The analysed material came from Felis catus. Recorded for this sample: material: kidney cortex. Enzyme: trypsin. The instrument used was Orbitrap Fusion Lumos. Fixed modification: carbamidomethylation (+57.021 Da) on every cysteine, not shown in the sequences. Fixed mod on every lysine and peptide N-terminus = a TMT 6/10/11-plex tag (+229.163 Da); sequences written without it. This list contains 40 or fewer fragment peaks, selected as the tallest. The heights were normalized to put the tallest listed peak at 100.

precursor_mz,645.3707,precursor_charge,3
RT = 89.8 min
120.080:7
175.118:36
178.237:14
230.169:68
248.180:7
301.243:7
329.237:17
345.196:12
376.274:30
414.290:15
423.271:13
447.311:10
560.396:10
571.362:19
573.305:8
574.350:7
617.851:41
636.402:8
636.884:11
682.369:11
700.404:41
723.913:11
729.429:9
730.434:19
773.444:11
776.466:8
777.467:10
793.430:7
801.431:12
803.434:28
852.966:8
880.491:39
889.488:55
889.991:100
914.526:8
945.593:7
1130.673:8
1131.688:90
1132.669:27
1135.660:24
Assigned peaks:
- 175.118: y1 +R
- 423.271: y5^2+
- 617.851: y8^2+ +PYE
- 682.369: y9^2+ +E
- 803.434: y11^2+ +LE
- 329.237: b1 +V
- 571.362: b3 +LE
- 700.404: b4 +E
- 723.913: b8^2+
- 773.444: b9^2+ +V
- 880.491: b11^2+ +VD
- 301.243: a1
- 230.169: cleaved tag
First choice: VLEEPYEKVVDR
P(correct): 99%
Other candidates: none close
Formula: C82[13C]8H146N18[15N]2O26
Calculated mass: 1933.0926 Da
Precursor error: -1.2 ppm
Explained intensity: 39%
Bond coverage: 7 of 11
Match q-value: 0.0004
From protein: PDZ domain-containing protein (PDZK1, A0ABI7ZKX1)
Taxon: Felis catus
Measured neutral mass: 1933.090 Da
Stretches of unproven order: L2-E3, P5-E7, V10-D11